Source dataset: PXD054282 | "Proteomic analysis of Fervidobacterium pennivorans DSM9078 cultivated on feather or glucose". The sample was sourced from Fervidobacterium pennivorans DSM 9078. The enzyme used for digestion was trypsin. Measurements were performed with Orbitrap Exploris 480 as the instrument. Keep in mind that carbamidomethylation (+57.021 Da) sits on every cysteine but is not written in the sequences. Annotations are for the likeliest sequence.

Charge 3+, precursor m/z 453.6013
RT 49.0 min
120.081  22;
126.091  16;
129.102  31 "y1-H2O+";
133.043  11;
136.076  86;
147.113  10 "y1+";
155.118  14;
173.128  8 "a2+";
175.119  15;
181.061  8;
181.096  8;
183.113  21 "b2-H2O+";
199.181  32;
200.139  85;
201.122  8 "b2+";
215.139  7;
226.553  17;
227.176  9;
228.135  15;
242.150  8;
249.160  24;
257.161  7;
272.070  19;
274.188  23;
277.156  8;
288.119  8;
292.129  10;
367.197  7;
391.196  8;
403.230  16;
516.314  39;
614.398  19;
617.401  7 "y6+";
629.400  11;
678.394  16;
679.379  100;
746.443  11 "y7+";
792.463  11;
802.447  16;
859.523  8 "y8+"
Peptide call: VTADIIEAGTKLK (prob. 0.90)
Elemental formula: C60H107N15O20
Error: +0.3 ppm
Intensity explained: 13%
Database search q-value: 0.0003
Source protein: Phosphoglycerate dehydrogenase-like oxidoreductase (Ferpe_0341, H9UAD9)
Residues: 53-65
Precursor neutral mass: 1357.782 Da